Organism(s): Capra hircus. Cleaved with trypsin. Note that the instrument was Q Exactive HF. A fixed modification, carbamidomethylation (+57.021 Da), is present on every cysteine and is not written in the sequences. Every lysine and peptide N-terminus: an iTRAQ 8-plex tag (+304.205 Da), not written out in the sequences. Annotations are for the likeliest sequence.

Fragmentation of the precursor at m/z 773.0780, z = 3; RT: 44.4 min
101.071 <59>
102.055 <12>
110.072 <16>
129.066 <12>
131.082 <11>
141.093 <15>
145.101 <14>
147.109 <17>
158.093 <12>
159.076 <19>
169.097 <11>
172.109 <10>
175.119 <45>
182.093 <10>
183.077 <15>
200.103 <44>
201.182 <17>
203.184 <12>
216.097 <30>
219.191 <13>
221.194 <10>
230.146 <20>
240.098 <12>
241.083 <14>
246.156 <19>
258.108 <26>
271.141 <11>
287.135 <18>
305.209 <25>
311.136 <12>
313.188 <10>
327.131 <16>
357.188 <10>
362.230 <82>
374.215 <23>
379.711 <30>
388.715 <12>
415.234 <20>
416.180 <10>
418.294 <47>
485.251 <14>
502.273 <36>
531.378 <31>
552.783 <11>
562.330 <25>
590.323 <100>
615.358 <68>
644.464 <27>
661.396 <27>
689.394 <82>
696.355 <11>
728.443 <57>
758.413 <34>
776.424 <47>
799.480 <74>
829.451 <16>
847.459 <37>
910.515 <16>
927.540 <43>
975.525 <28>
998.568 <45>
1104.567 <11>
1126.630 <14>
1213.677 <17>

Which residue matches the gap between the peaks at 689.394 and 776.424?
The residue matching the gap of 87.030 is serine (S), residue mass 87.032.

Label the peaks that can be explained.
101.07 -> immonium Q | 102.06 -> immonium E | 131.08 -> int SA-CO | 158.09 -> y1-NH3 | 159.08 -> int SA | 172.11 -> int AQ-CO | 175.12 -> y1 | 200.10 -> int AQ | 216.10 -> int SQ | 240.10 -> int QE-H2O | 246.16 -> y2 | 258.11 -> int QE | 271.14 -> int AQA | 287.14 -> int SAQ | 313.19 -> int QAI | 357.19 -> y3-NH3 | 362.23 -> b1 | 374.22 -> y3 | 416.18 -> int SAQE | 485.25 -> y4-NH3 | 502.27 -> y4 | 562.33 -> a3 | 590.32 -> b3 | 615.36 -> y5 | 661.40 -> a4 | 689.39 -> b4 | 728.44 -> y6 | 758.41 -> b5-H2O | 776.42 -> b5 | 799.48 -> y7 | 829.45 -> b6-H2O | 847.46 -> b6 | 910.52 -> y8-NH3 | 927.54 -> y8 | 975.53 -> b7 | 998.57 -> y9 | 1104.57 -> b8 | 1126.63 -> y10 | 1213.68 -> y11

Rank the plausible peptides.
GPMVSAQESQAQAILQQAR (very high)